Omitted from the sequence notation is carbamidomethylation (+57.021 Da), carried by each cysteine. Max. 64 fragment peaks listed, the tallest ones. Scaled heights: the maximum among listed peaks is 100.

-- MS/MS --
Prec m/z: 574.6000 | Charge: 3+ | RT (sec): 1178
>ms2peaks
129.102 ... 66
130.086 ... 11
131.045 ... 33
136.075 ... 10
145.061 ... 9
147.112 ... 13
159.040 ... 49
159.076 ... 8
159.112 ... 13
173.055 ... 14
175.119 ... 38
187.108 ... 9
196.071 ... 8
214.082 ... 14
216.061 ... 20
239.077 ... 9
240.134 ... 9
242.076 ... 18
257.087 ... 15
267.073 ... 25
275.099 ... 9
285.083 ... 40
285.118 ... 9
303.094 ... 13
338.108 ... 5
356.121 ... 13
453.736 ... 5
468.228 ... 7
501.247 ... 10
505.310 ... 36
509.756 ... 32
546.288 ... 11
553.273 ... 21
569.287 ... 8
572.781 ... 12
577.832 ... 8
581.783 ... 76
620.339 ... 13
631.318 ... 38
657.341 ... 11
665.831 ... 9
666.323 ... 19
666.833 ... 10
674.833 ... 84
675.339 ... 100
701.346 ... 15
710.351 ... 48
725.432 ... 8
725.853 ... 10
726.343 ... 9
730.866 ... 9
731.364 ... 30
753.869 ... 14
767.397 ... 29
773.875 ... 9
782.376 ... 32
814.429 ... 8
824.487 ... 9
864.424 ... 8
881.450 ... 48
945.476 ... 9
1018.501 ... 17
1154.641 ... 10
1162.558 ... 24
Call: (+43.01)-DGSASVGSHNFDTTKR (high, 99%)
Molecular formula: C69H108N24O28
Precursor error: +1.0 ppm
Intensity explained: 70%
Cleavages seen: 13 of 15
Species: Homo sapiens
Observed mass: 1720.778 Da
Stretches of unproven order: T13-K15
Explained peaks:
* 175.12 = y1 +R
* 505.31 = y4 +TTK
* 620.34 = y5 +D
* 767.40 = y6 +F
* 881.45 = y7 +N
* 1018.50 = y8 +H
* 509.76 = y8^2
* 553.27 = y9^2 +S
* 1162.56 = y10 +G
* 581.78 = y10^2
* 631.32 = y11^2 +V
* 674.83 = y12^2 +S
* 710.35 = y13^2 +A
* 753.87 = y14^2 +S
* 782.38 = y15^2 +G
* 159.04 = b1 +(+43.01)-D
* 216.06 = b2 +G
* 303.09 = b3 +S
* 864.42 = y7-17
* 501.25 = y8-17^2
* 572.78 = y10-18^2
* 665.83 = y12-18^2
* 666.32 = y12-17^2
* 701.35 = y13-18^2
* 285.08 = b3-18
* 356.12 = b4-18
* 131.05 = a1
* 275.10 = a3
* 145.06 = internal GS
* 159.08 = internal SA
* 159.11 = internal SV-28
* 187.11 = internal SV
* 675.34 = y12^2 isotope

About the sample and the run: Taxon: Homo sapiens. Experimental condition: material: saphenous vein tissue; clinical group: varicose vein; extract: 4 M guanidine hydrochloride extract. Spectra were acquired by HCD fragmentation.